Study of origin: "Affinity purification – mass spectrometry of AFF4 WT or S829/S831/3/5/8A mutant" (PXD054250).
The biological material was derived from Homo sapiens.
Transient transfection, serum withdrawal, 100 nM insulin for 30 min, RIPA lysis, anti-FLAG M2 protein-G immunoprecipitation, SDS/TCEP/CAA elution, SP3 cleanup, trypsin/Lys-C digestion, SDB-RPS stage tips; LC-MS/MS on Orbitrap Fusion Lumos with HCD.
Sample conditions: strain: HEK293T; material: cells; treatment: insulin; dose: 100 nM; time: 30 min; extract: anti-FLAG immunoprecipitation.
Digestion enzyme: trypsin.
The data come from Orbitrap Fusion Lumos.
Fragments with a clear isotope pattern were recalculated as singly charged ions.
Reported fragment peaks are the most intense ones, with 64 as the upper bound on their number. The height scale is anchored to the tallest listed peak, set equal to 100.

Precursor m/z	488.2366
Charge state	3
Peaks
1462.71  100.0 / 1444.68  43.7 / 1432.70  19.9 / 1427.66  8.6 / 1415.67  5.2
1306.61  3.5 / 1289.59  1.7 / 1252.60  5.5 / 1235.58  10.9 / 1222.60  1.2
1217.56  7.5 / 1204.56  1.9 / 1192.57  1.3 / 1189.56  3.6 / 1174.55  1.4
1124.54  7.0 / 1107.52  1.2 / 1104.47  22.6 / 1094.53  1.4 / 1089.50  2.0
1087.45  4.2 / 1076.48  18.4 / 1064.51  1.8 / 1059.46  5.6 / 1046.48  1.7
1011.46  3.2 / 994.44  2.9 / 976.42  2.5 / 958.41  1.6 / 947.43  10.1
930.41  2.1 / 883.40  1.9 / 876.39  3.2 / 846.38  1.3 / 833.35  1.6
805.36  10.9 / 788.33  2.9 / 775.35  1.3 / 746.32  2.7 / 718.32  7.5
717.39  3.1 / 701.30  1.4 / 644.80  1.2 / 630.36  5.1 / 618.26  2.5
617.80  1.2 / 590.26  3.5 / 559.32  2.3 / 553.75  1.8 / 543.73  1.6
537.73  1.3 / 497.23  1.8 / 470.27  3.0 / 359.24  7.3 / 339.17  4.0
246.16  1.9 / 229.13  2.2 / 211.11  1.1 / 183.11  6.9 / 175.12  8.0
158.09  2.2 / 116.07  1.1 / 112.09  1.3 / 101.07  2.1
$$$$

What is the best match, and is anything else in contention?
RNTAM[Oxidation]DAQEALAR
Confidence in the match: 0.85
Other possibilities: none found

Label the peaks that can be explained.
101.07: Q immonium
112.09: R-NH3 immonium
158.09: y1-NH3
175.12: y1
229.13: y2-NH3
246.16: y2
359.24: y3
543.73: b10-H2O++
559.32: y5
590.26: b5
644.80: b12++
1076.48: a10
1087.45: b10-NH3
1104.47: b10
1174.55: y11-H2O
1189.56: a11
1192.57: y11
1217.56: b11
1289.59: y12-NH3
1306.61: y12
1462.71: precursor

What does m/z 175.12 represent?
The peak at m/z 175.12 is the ion y1, which here means the last residue (R), charge 1+.